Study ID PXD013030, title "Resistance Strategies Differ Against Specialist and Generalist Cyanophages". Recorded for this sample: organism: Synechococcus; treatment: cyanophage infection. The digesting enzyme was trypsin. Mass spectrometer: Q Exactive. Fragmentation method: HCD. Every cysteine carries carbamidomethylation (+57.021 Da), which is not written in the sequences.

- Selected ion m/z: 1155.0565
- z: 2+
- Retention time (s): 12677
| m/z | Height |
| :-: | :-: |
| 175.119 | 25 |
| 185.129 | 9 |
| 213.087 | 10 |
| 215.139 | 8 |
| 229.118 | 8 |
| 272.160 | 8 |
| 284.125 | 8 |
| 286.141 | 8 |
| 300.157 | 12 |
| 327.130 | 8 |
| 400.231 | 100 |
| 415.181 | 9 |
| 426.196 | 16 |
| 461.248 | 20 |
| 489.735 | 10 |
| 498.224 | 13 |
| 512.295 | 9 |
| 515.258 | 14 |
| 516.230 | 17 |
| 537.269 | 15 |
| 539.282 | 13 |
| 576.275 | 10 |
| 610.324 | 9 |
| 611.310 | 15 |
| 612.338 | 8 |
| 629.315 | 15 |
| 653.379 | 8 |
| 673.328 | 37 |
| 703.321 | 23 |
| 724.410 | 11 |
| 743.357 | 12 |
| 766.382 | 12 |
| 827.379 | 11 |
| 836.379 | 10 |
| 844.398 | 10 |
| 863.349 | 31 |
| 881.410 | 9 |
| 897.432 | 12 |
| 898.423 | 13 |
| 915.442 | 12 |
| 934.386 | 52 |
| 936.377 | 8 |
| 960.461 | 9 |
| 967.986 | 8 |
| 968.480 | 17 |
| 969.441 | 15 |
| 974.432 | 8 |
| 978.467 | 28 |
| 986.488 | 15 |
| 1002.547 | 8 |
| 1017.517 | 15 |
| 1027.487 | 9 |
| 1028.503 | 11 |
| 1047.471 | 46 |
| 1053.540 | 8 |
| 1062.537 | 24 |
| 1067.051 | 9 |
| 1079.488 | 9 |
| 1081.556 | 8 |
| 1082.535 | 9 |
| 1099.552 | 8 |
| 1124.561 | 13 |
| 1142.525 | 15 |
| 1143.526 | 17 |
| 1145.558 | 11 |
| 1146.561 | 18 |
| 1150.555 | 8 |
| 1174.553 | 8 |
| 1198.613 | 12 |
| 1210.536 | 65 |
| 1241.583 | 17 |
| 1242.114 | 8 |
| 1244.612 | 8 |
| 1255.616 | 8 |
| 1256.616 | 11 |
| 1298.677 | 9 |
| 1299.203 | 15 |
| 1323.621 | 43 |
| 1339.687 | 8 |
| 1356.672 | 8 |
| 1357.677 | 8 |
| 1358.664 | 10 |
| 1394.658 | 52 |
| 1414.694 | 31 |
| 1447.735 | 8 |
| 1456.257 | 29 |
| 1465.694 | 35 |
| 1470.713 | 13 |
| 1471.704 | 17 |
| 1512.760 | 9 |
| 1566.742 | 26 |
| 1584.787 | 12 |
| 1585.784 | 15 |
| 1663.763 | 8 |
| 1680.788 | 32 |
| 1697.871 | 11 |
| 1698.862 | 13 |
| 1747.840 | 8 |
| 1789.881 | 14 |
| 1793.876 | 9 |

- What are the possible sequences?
  1. LADDTLNTAALYLACGMDPQR	fairly confident

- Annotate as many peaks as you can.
    400.23 y3+
  1210.54 y10+
  934.39 y8+
  1394.66 y12+
  1047.47 y9+
  1323.62 y11+
  1465.69 y13+
  1680.79 y15+
  863.35 y7+
  1566.74 y14+
  175.12 y1+
  703.32 y6+
  516.23 b5+
  611.31 b6-H2O+
  629.32 b6+
  986.49 b10+
  515.26 y4+
  498.22 b5-H2O+
  898.42 b9-NH3+
  743.36 b7+
  300.16 b3+
  915.44 b9+
  897.43 y16++
  827.38 b8-NH3+
  844.40 b8+
  213.09 int. DP
  415.18 b4+
  1793.88 y16+
  1082.54 b11-NH3+
  185.13 b2+
  1663.76 y15-NH3+
  272.16 a3+
  1244.61 b12-H2O+
  1081.56 b11-H2O+
  215.14 int. TL

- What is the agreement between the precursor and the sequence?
  The computed m/z is 1155.0487; the error is therefore +6.8 ppm.

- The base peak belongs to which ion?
  The ion y3+ accounts for m/z 400.231: the last 3 residues (PQR), charge 1+.

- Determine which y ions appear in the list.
  y1, y3, y4, y6, y7, y8, y9, y10, y11, y12, y13, y14, y15 and y16.

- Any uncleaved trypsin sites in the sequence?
  Missed sites: 0.